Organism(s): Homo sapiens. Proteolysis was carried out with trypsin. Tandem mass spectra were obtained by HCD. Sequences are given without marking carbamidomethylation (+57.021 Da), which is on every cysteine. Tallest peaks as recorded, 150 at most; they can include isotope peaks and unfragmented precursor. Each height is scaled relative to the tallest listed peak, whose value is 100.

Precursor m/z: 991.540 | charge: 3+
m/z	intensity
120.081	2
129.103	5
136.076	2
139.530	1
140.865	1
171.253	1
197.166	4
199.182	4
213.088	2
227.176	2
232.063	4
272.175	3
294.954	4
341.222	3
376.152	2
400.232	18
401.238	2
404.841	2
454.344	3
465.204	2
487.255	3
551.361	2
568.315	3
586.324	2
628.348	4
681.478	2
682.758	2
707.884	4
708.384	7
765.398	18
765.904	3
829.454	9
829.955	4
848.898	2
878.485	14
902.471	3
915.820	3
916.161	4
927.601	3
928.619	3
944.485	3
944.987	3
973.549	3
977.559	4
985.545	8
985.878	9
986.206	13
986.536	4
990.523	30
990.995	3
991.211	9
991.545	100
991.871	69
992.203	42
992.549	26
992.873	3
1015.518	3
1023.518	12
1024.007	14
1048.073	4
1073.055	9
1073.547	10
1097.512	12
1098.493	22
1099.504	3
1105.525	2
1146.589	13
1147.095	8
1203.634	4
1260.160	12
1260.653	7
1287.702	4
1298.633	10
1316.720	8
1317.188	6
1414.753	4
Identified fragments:
| m/z | ion |
|---|---|
| 272.18 | y2 +PR |
| 400.23 | y3 +Q |
| 628.35 | y5 +ID |
| 765.40 | y6 +H |
| 878.49 | y7 +I |
| 977.56 | y8 +V |
| 1414.75 | y12 |
| 707.88 | y12++ |
| 829.45 | y14++ +KN(+0.98) |
| 944.49 | y16++ +DD |
| 1023.52 | y18++ +GT |
| 1073.06 | y19++ +V |
| 1146.59 | y20++ +F |
| 1260.16 | y22++ +NL |
| 915.82 | y24+++ +LI |
| 454.34 | b4 |
| 681.48 | b6 +NL |
| 927.60 | b8 +FV |
| 1048.07 | b19++ |
| 551.36 | b5-NH3 |
| 985.55 | p-H2O+++ |
| 991.55 | p+++ |
| 199.18 | int(LI-CO) |
| 227.18 | int(LI) |
| 341.22 | int(LIN) |
| 120.08 | imm(F) |
| 401.24 | y3 13C |
| 829.96 | y14++ 13C |
| 916.16 | y24+++ 13C |
| 944.99 | y16++ 13C |
| 985.88 | p-H2O+++ 13C |
| 986.21 | p-H2O+++ 13C2 |
| 986.54 | p-H2O+++ 13C3 |
| 991.87 | p+++ 13C |
| 992.20 | p+++ 13C2 |
| 1147.10 | y20++ 13C |
| 1260.65 | y22++ 13C |
Sequences that fit:
#1 KVLINLFVGTDDKN(+0.98)SVNHVIHIDQPR (confidence 0.80)
#2 KVLINLFVGTDDKNSVN(+0.98)HVIHIDQPR (confidence 0.20)
Positional isomers that this scan does not fully resolve.
Protein: Neprilysin (MME, P08473)